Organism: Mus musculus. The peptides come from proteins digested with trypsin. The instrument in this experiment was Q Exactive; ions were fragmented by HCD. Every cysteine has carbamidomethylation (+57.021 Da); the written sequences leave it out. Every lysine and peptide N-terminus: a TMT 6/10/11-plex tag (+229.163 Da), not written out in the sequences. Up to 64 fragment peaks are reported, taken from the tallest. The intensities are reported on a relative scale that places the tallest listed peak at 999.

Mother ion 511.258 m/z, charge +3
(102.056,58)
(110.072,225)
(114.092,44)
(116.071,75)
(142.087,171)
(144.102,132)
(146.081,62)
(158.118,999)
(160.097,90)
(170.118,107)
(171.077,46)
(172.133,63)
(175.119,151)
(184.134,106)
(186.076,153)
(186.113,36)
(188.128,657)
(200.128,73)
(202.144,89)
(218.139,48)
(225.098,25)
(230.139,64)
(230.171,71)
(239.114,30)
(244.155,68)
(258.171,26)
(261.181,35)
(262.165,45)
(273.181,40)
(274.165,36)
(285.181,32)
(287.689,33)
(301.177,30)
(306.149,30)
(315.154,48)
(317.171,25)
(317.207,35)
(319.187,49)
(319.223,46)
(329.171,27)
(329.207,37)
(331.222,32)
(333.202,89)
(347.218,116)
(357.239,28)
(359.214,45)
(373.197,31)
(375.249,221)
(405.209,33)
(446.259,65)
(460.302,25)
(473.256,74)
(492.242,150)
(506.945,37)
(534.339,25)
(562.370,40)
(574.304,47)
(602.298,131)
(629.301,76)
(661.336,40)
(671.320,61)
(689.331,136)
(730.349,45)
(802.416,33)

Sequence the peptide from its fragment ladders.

A neutral mass of 1530.752 Da follows from the precursor at m/z 511.258 with charge 3+.

We read the y series from the C-terminus, starting from water plus a proton (19.018):
y1 175.119: +156.101 = R
y3 405.209: +230.090 = perhaps E + T, or M + V (order unknown)
y4 492.242: +87.033 = S
y5 629.301: +137.059 = H
y6 730.349: +101.048 = T
From the last y ion to the intact peptide (MH+): 801.41 = an unassigned stretch

b series, read from the N-terminus, starting from a proton (1.007):
b1 359.214: +358.207 = E with the terminal +229.16
b2 473.256: +114.042 = N
b3 602.298: +129.042 = E
b4 689.331: +87.033 = S
b5 802.416: +113.085 = L/I

Partial sequence: ENESLTHS<gap 230.090>R. Each L may be isoleucine.

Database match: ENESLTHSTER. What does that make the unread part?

230.090 Da is TE, whose residues add up to 230.090.
Peptide mass: 1530.748 Da (calculated).

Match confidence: 0.99
Annotated peaks: 175.12 = y1 | 405.21 = y3 | 492.24 = y4 | 629.30 = y5 | 315.15 = y5++ | 730.35 = y6 | 359.21 = b1 | 473.26 = b2 | 602.30 = b3 | 689.33 = b4 | 802.42 = b5 | 306.15 = y5-H2O++ | 671.32 = b4-H2O | 331.22 = a1 | 574.30 = a3 | 661.34 = a4 | 102.06 = imm. E | 110.07 = imm. H | 230.17 = intact tag